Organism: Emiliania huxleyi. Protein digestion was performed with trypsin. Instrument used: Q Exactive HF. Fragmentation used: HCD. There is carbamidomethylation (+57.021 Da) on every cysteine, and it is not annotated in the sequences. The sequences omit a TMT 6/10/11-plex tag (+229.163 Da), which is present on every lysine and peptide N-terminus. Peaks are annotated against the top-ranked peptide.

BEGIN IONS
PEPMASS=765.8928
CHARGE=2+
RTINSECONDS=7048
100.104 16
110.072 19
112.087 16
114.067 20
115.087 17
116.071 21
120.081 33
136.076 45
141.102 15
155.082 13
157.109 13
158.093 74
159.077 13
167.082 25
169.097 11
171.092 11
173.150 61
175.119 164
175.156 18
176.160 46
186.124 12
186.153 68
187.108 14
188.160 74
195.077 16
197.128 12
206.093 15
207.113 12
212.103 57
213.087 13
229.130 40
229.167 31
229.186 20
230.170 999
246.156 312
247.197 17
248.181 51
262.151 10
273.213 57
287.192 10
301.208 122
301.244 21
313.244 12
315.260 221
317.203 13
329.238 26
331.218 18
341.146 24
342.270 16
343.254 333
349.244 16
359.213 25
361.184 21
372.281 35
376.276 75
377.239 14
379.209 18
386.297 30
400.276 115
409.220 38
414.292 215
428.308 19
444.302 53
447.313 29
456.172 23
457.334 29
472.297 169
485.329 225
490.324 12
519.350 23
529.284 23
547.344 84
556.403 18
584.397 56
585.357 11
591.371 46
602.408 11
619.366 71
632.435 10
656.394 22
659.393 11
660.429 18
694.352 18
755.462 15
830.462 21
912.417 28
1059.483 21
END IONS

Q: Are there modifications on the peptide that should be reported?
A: No, nothing to report.

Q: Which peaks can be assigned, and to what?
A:
230.170	cleaved tag
343.254	b1
246.156	y2
315.260	a1
472.297	b2
175.119	y1
158.093	y1-NH3
619.366	b3
444.302	a2
591.371	a3
229.130	y2-NH3
120.081	immonium F
912.417	y8
341.146	int(PNE)
456.172	int(PNED)
361.184	y3
1059.483	y9
830.462	b5
112.087	immonium R-NH3
157.109	y1-H2O

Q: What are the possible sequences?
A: IEFPNPNEDAR (near certain, 99%)

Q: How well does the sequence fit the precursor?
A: Error in ppm: +2.2 (calculated m/z 765.8911).

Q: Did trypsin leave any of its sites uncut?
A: Missed sites: 0.

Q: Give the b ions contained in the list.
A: b1, b2, b3 and b5.

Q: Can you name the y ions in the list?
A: y1, y2, y3, y8 and y9.